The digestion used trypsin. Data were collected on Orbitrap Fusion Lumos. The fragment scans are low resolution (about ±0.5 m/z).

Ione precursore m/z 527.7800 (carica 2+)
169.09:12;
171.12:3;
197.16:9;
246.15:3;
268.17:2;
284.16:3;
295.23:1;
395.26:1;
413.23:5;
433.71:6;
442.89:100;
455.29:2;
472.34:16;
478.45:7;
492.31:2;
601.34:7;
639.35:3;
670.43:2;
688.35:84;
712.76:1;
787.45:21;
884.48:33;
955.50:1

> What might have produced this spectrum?
#1 VAPVSEPEAR (confident, 99%)

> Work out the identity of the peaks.
| m/z | ion |
|---|---|
| 442.89 | y8^2 |
| 688.35 | y6 |
| 884.48 | y8 |
| 787.45 | y7 |
| 472.34 | y4 |
| 478.45 | y9^2 |
| 601.34 | y5 |
| 433.71 | y8-H2O^2 |
| 246.15 | y2 |
| 171.12 | b2 |
| 268.17 | b3 |
| 670.43 | y6-H2O |
| 455.29 | y4-NH3 |
| 955.50 | y9 |

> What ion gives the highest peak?
m/z 442.89 is identified as y8^2, representing the last 8 residues (PVSEPEAR), charge 2+.